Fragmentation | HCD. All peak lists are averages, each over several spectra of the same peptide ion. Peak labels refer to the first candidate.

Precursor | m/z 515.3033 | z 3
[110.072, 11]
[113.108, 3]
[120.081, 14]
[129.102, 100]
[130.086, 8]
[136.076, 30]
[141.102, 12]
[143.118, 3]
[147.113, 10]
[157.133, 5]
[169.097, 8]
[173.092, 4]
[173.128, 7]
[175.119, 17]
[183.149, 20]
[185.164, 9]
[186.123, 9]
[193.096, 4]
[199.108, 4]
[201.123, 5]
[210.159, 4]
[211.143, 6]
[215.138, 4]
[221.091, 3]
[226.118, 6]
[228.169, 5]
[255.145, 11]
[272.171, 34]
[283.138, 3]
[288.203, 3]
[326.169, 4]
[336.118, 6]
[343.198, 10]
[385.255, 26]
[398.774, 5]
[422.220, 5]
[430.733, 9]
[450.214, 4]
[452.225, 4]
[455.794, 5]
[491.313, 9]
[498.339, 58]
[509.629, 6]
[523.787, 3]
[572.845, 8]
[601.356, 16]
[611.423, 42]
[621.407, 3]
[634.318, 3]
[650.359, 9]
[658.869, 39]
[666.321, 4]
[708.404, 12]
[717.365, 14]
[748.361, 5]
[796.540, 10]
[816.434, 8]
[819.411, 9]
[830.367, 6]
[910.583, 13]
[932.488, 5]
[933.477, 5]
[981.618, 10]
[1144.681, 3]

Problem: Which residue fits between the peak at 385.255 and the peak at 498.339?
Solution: The peaks are 113.084 apart, matching leucine or isoleucine (L/I) with residue mass 113.084.

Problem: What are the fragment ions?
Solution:
imm(Y): 136.076
y1: 175.119
internal GY-CO: 193.096
b2-H2O: 210.159
b2-NH3: 211.143
internal GY: 221.091
b2: 228.169
y2-NH3: 255.145
y2: 272.171
y3: 385.255
y4: 498.339
p-NH3+++: 509.629
b9++: 523.787
y5: 611.423
y11-NH3++: 650.359
y11++: 658.869
y12++: 708.404
b8: 933.477

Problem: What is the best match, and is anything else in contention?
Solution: KVNGYANK[+58.0055]LLLPR
How sure: near certain, 99%
Alternatives: n/a

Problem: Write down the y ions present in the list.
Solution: y1, y2, y3, y4, y5, y11 and y12.

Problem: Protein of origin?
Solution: Glutaredoxin 2 (grxB, P0AC59), residues 92 to 104.